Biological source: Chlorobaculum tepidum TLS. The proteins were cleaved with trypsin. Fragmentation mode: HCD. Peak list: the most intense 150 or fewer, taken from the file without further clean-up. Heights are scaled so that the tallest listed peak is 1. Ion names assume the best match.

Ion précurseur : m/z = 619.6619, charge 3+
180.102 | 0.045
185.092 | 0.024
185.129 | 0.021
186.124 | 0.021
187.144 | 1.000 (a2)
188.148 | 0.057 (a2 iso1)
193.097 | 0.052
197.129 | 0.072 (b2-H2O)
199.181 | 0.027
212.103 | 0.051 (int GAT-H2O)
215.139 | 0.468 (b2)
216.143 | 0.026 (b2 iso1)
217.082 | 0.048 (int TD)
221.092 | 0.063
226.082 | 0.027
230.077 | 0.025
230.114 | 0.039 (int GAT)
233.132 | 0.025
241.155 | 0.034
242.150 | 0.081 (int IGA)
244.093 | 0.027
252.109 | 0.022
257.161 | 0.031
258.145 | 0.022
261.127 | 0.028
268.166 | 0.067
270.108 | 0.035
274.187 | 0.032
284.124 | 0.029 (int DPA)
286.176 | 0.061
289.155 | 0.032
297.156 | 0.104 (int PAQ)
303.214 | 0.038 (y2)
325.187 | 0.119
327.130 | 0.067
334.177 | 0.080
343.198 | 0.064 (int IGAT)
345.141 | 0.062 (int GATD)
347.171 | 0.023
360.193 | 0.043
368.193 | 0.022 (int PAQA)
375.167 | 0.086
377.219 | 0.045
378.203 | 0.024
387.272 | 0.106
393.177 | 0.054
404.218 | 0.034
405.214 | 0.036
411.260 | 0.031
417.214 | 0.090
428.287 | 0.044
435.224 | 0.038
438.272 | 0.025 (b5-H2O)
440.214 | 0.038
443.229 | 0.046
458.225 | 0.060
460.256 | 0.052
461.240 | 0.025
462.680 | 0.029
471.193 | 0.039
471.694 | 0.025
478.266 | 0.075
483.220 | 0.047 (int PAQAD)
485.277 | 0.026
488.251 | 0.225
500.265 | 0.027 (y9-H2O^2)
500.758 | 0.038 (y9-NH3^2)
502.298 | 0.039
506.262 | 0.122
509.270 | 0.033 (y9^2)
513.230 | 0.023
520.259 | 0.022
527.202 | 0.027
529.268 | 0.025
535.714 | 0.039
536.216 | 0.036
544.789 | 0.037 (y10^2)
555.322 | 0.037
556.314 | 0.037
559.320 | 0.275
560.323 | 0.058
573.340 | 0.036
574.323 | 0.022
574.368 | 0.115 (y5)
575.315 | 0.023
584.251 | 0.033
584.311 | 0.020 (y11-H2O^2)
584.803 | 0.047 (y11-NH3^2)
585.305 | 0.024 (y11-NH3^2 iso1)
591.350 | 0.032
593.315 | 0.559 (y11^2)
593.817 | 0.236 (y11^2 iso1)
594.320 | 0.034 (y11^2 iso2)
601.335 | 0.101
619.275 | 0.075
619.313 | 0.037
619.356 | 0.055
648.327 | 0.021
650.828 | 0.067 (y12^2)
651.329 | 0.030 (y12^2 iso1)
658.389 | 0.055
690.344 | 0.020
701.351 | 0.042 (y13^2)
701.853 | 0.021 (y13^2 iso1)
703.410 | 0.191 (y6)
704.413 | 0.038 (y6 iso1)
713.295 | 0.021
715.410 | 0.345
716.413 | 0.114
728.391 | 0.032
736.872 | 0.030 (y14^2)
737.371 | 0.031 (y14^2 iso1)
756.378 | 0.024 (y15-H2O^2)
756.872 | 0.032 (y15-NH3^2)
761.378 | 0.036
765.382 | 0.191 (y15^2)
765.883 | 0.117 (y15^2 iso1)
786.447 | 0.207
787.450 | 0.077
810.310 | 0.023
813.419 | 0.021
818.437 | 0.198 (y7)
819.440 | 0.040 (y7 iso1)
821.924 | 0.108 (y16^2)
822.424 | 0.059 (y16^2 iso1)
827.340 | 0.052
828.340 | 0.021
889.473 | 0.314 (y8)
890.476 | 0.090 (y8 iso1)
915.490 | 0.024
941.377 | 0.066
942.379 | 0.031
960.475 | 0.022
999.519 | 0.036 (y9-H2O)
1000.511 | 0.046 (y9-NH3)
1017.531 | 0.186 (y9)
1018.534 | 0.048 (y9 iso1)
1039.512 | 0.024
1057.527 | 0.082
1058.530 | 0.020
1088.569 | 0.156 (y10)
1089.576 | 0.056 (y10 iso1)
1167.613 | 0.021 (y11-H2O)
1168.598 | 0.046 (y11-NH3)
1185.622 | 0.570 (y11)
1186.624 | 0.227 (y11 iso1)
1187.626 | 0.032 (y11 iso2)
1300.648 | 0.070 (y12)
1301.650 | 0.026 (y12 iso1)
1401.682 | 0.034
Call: TLIGATDPAQADEGTIRK
How sure: 0.99
Could also be: none in contention
Mods: none
Monoisotopic mass: 1855.9640 Da
Intensity explained: 58%
Bonds covered: 13 of 17
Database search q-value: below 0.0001
From protein: Nucleoside diphosphate kinase (ndk, Q8KAZ6)
Residues: 86-103
Precursor neutral mass: 1855.964 Da
Order not shown by the fragments: T1-L2, G14-I16, R17-K18
Apparently also in the isolation window: LM[Oxidation]AHDENNEAGVGDLVR (3+), giving b2 261.127, y2 274.187, y3 387.272, y4 502.298, y5 559.320, b5 584.251, y6 658.389, b6 713.295, y7 715.410, y8 786.447, b7 827.340, y9 915.490, b8 941.377